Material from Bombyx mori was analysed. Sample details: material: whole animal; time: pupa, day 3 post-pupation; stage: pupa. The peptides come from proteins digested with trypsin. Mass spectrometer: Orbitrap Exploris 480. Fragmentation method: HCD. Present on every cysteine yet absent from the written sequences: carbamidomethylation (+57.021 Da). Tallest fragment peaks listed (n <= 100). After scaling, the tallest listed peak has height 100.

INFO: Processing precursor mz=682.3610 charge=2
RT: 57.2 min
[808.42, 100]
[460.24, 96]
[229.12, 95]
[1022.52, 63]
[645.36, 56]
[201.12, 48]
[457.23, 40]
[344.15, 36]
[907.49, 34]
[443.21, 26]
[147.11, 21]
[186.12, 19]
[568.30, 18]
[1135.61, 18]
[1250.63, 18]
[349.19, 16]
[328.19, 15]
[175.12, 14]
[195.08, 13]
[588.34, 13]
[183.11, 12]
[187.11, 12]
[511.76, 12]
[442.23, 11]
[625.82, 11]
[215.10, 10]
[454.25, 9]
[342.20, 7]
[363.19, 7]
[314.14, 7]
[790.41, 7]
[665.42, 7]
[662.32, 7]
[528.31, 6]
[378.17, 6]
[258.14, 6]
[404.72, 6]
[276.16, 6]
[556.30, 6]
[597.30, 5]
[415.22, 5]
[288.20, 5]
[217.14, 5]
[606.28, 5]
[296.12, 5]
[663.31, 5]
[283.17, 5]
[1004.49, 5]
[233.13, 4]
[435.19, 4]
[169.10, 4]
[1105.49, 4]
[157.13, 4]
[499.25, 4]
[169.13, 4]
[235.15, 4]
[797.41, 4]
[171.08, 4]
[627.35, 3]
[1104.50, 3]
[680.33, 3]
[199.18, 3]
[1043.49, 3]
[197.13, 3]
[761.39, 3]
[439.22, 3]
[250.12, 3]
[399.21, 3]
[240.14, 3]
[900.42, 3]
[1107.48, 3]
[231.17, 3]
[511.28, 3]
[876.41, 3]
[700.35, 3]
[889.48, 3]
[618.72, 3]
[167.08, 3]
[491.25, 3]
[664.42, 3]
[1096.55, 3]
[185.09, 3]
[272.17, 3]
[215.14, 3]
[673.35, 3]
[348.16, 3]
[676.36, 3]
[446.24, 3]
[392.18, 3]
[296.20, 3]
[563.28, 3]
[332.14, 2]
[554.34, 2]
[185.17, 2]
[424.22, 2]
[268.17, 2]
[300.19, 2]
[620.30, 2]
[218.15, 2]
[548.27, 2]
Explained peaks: 147.11 -> y1+, 167.08 -> int. PS-H2O, 185.09 -> int. PS, 186.12 -> int. GK, 187.11 -> int. DV-CO, 201.12 -> a2+, 215.10 -> int. DV, 229.12 -> b2+, 258.14 -> y2-H2O+, 276.16 -> y2+, 296.12 -> int. PSE-H2O, 314.14 -> int. PSE, 328.19 -> int. IDV, 342.20 -> b3+, 344.15 -> int. DID, 349.19 -> int. YGK, 363.19 -> y3+, 378.17 -> int. DVY, 404.72 -> y7++, 439.22 -> b4-H2O+, 442.23 -> y4-H2O+, 443.21 -> y4-NH3+, 454.25 -> y8++, 457.23 -> b4+, 460.24 -> y4+, 491.25 -> int. IDVY, 511.76 -> y9++, 528.31 -> a5+, 556.30 -> b5+, 568.30 -> y10++, 588.34 -> y5+, 625.82 -> y11++, 627.35 -> y6-H2O+, 645.36 -> y6+, 673.35 -> precursor-H2O++, 790.41 -> y7-H2O+, 808.42 -> y7+, 889.48 -> y8-H2O+, 907.49 -> y8+, 1022.52 -> y9+, 1135.61 -> y10+, 1250.63 -> y11+
Candidate: IDIDVYGKPSEK, 99%
Elemental formula: C61H98N14O21; Monoisotopic mass: 1362.7031 Da; Precursor mass error: +3.2 ppm; Backbone bonds with an ion: 11 of 11; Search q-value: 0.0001; Neutral mass: 1362.707 Da